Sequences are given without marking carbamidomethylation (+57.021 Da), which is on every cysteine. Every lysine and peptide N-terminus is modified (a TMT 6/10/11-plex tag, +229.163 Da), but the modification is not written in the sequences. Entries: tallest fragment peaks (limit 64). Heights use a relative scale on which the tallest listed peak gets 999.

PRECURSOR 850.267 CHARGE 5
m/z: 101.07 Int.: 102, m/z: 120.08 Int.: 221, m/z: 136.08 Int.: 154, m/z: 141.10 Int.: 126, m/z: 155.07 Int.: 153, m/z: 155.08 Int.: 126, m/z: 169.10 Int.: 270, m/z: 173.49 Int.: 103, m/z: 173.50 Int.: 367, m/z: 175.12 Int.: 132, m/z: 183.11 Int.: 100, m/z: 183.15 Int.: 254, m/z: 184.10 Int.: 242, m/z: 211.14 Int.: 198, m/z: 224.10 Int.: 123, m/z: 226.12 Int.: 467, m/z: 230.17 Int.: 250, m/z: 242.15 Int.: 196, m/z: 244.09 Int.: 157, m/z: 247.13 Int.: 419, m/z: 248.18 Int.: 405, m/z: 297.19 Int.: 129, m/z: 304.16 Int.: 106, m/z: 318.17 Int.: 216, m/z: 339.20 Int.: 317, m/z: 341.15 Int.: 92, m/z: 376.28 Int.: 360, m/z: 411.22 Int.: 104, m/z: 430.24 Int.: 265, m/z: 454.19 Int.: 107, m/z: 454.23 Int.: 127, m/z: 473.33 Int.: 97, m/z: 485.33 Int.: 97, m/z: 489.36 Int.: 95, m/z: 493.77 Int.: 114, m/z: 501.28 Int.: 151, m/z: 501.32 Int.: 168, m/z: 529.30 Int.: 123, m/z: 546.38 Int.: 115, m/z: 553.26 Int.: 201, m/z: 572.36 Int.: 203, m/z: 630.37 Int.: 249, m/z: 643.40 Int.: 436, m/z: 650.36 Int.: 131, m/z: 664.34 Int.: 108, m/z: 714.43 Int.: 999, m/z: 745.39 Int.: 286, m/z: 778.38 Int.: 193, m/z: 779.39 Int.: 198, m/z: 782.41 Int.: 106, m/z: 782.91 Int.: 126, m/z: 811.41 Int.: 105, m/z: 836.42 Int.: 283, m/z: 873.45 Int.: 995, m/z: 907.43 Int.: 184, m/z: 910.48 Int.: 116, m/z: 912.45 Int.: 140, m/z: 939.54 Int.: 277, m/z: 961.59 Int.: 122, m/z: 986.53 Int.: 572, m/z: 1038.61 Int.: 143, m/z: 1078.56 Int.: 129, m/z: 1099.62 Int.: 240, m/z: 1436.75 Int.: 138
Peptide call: ALASAAPAGVPLQPQDLEFTRLPNGLVIASLENYAPASR
Confidence in the match: 90%
PTMs: only the fixed ones
Calculated mass: 4246.2953 Da
Share of listed intensity explained: 35%
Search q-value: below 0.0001
Neutral mass: 4246.299 Da
Assignments:
mz,ion
101.07,Imm-Q
120.08,Imm-F
136.08,Imm-Y
175.12,y1
226.12,int(PAG)
230.17,intact tag
339.20,int(PLQ)
341.15,int(PQD)
430.24,y4
454.23,int(PQDL)
485.33,b3
501.28,y5
572.36,b4
643.40,b5
664.34,y6
714.43,b6
778.38,y7
907.43,y8
939.54,b9
1038.61,b10

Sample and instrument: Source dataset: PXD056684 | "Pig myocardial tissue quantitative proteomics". The sample was prepared from Sus scrofa domesticus. Sample details: strain: Large White; material: myocardial tissue. Protease used: trypsin. Mass spectrometer: Orbitrap Fusion. Fragmentation method: HCD.